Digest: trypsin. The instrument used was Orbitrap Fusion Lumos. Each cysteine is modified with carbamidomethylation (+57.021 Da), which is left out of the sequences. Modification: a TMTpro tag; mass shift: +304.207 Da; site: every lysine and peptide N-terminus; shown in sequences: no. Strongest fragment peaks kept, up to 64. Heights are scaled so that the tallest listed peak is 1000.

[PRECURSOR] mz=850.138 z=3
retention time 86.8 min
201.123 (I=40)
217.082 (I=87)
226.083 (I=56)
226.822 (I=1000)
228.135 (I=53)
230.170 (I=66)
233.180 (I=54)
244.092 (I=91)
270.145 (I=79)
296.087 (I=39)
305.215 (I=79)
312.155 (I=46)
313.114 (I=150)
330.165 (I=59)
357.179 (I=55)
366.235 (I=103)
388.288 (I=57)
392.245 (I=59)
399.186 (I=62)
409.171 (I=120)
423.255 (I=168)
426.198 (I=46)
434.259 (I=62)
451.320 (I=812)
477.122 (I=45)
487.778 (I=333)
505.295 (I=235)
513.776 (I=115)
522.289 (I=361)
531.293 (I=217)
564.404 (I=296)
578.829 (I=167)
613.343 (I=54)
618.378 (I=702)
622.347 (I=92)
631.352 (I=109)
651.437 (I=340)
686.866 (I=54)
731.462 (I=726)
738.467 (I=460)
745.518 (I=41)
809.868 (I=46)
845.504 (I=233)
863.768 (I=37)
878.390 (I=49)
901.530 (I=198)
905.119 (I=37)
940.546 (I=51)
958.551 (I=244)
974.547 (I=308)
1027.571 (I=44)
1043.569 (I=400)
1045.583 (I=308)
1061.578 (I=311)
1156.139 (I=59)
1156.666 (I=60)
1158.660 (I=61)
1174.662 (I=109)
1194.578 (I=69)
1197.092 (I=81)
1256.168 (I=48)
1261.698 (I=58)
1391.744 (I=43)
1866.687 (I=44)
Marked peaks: 451.320 (y1+ +K) | 564.404 (y2+ +L) | 651.437 (y3+ +S) | 738.467 (y4+ +S) | 901.530 (y5+ +Y) | 958.551 (y6+ +G) | 1045.583 (y7+ +S) | 1158.660 (y8+ +L) | 434.259 (b1+ +E) | 505.295 (b2+ +A) | 618.378 (b3+ +I) | 731.462 (b4+ +L) | 845.504 (b5+ +N) | 974.547 (b6+ +E) | 1061.578 (b7+ +S) | 1174.662 (b8+ +I) | 1261.698 (b9+ +S) | 940.546 (y6-H2O+) | 1027.571 (y7-H2O+) | 1043.569 (b7-H2O+) | 201.123 (internal SI) | 217.082 (internal ES) | 226.083 (internal NE-H2O) | 228.135 (internal LN) | 244.092 (internal NE) | 312.155 (internal ESI-H2O) | 330.165 (internal ESI) | 357.179 (internal LNE) | 305.215 (tag ion)
Putative peptide: EAILNESISELSGYSSLK (very strong)
Modified residues: only the fixed ones
Formula: C100[13C]14H188N22[15N]4O38
Theoretical neutral mass: 2547.3929 Da
Cleavages seen: 17 of 17
Residues the ladder does not order: none